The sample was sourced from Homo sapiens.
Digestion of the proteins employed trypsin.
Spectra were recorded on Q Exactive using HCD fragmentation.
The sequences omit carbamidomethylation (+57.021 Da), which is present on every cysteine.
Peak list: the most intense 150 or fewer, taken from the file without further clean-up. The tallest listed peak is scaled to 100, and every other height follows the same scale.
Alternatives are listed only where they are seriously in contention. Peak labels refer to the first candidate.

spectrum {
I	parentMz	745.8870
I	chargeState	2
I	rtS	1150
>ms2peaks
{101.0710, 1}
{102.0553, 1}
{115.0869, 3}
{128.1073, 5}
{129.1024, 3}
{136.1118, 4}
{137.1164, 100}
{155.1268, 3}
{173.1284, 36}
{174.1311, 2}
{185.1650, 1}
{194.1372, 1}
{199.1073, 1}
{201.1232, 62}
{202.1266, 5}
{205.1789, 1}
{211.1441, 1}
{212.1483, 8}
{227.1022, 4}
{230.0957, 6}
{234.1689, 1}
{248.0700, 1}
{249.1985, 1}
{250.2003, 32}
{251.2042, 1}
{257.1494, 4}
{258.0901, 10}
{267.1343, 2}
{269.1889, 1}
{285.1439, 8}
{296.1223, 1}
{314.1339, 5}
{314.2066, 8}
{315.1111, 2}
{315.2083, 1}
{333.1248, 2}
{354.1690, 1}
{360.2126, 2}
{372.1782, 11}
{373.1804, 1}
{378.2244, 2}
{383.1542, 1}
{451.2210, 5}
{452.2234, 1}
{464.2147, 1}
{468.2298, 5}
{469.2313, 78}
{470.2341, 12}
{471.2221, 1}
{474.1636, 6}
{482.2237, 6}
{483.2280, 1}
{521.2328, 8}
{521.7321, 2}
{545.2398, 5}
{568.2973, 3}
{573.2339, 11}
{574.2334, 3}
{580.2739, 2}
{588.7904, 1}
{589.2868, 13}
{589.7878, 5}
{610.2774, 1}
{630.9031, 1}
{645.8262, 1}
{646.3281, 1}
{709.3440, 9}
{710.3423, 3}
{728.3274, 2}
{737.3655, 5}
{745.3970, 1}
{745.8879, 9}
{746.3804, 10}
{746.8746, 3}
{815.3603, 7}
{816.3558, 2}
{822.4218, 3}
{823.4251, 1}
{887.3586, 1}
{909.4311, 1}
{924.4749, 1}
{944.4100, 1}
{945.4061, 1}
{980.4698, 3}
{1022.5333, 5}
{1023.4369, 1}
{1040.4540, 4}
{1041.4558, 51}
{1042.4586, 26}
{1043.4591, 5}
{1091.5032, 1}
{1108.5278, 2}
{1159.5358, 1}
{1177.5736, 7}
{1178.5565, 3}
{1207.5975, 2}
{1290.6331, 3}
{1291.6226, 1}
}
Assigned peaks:
  102.0553 imm. E
  137.1164 y1-H2O
  155.1268 y1
  173.1284 a2
  174.1311 a2 13C
  194.1372 y2-H2O
  199.1073 internal PE-CO
  201.1232 b2
  202.1266 b2 13C
  212.1483 y2
  227.1022 internal PE
  230.0957 internal PC-CO
  234.1689 internal K(+8)P
  248.0700 internal SC
  250.2003 internal IK(+8)
  251.2042 internal IK(+8) 13C
  258.0901 internal PC
  296.1223 internal PES-H2O
  314.1339 internal PES
  314.2066 b3
  315.1111 internal PCG
  315.2083 b3 13C
  354.1690 y3-H2O
  372.1782 y3
  373.1804 y3 13C
  451.2210 y4-H2O
  452.2234 y4-H2O 13C
  469.2313 y4
  470.2341 y4 13C
  474.1636 internal PESC
  521.2328 y9++
  521.7321 y9++ 13C
  568.2973 y5
  573.2339 internal PESCV
  574.2334 internal PESCV 13C
  589.2868 y10++
  589.7878 y10++ 13C
  645.8262 y11++
  646.3281 y11++ 13C
  728.3274 y6
  737.3655 parent-NH3++
  745.8879 parent++
  815.3603 y7
  944.4100 y8
  945.4061 y8 13C
  1022.5333 b9
  1023.4369 y9-H2O
  1041.4558 y9
  1042.4586 y9 13C
  1043.4591 y9 13C2
  1177.5736 y10
Rank 1: TVIK(+8)PESCVPCGK(+8) 0.99
Mods: a heavy SILAC label on K4 and a heavy SILAC label on K13; Molecular formula: C50[13C]12H107N13[15N]4O20S2; Calculated mass: 1489.7604 Da; Mass error: -0.6 ppm; Precursor neutral mass: 1489.759 Da